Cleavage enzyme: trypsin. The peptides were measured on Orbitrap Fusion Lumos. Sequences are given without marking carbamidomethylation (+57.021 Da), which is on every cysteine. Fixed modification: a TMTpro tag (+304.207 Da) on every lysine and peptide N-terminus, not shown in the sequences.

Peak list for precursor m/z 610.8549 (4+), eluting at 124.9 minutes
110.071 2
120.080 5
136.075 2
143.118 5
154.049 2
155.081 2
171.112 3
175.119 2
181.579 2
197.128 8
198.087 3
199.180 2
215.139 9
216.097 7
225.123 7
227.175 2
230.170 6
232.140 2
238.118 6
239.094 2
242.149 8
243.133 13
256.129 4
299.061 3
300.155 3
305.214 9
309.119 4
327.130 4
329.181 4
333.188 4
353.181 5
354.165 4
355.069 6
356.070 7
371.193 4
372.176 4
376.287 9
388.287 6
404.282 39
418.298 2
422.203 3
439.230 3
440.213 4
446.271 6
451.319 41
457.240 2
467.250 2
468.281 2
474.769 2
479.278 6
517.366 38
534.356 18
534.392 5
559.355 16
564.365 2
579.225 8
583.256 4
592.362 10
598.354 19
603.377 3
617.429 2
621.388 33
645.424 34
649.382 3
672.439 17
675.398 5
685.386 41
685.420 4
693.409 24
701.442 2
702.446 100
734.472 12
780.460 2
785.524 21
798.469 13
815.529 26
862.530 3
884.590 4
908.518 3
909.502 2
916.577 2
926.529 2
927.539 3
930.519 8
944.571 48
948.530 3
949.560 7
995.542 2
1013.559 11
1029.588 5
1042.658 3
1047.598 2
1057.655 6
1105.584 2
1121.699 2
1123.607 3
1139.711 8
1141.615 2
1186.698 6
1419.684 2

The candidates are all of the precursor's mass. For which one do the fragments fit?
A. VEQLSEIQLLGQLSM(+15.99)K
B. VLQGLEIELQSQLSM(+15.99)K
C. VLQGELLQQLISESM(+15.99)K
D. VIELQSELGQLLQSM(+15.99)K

Choice B (VLQGLEIELQSQLSM(+15.99)K). Per candidate, the matched b and y ions number 6 for A, 15 for B, 9 for C and 6 for D.

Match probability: 99%
Ions assigned: 702.446 b4, 944.571 b6, 451.319 y1, 685.386 y3, 404.282 b1, 517.366 b2, 645.424 b3, 621.388 y3-CH4SO, 815.529 b5, 598.354 y2, 534.356 y2-CH4SO, 243.133 int LE, 798.469 y4, 734.472 y4-CH4SO, 1013.559 y6, 215.139 int LE-CO, 305.214 tag ion, 376.287 a1, 242.149 int LQ, 216.097 int QS, 949.560 y6-CH4SO, 225.123 int LE-H2O, 1186.698 b8, 1057.655 b7, 143.118 int GL-CO, 353.181 int ELQ-H2O, 371.193 int ELQ, 329.181 int LQS, 372.176 int EIE, 685.420 b4-NH3, 354.165 int EIE-H2O, 198.087 int QS-H2O, 927.539 b6-NH3, 171.112 int GL, 300.155 int GLE, 908.518 y5-H2O, 1123.607 y7-H2O, 862.530 y5-CH4SO, 780.460 y4-H2O, 617.429 a3, 1141.615 y7, 909.502 y5-NH3, 457.240 int LQSQ, 995.542 y6-H2O, 916.577 a6, 926.529 y5